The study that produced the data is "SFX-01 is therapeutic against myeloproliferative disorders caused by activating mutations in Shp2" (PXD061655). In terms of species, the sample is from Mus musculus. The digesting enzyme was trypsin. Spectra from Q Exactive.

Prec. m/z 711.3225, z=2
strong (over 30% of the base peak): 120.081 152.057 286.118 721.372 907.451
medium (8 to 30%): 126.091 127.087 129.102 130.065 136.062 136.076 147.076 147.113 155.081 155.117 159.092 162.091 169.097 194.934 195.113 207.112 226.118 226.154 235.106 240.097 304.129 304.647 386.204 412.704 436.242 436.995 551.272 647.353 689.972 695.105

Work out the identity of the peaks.
147.11 y1 +K
436.24 y4 +TTS
551.27 y5 +D
721.37 y7 +GL
907.45 y8 +W
235.11 b2 +FS
129.10 y1-18
304.13 b3-98
207.11 a2
120.08 imm(F)
159.09 imm(W)

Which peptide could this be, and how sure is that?
FSS(ph)LWGLDTTSK
How sure: probable, 85%
Lower-ranked matches: FS(ph)SLWGLDTTSK [unlikely, 15%]
The site of the modification is ambiguous.

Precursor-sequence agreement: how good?
We calculate m/z 711.3211, so the error is +2.0 ppm.

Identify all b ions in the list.
b2.

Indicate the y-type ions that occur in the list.
y1, y4, y5, y7 and y8.

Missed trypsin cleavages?
None were missed.